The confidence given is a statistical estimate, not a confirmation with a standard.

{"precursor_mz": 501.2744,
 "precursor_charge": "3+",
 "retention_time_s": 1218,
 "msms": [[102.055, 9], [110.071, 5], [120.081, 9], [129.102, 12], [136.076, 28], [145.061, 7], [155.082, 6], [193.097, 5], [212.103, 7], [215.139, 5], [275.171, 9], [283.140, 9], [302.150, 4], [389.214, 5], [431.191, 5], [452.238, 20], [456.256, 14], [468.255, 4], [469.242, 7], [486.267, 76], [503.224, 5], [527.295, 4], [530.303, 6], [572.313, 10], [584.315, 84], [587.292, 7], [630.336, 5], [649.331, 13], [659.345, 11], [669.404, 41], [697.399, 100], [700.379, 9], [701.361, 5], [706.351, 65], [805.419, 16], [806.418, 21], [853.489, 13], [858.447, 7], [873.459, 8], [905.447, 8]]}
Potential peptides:
#1 RIADAGLVGYPNAGK	99%
Elemental formula: C66H108N20O20
Precursor error: -2.3 ppm
Organism: Akkermansia muciniphila
Residues whose order the peaks leave open: R1-D4, A13-K15
What each peak is: y1-H2O at 129.102; imm. Y at 136.076; internal-PN at 212.103; y3 at 275.171; internal-PNA at 283.140; y4 at 389.214; b4 at 456.256; y5-NH3 at 469.242; y5 at 486.267; b5 at 527.295; b6 at 584.315; y6 at 649.331; a7 at 669.404; b7 at 697.399; y7 at 706.351; y8 at 805.419; b9 at 853.489

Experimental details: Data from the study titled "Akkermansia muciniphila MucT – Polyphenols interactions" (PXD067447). The sample was sourced from Akkermansia muciniphila ATCC BAA-835. Recorded for this sample: strain: MucT (ATCC BAA-835); material: cells; medium: basal medium; treatment: vehicle control; time: 12 h. The proteins underwent trypsin digestion. The peptide ions were fragmented by HCD; the mass spectrometer was Orbitrap Exploris 480.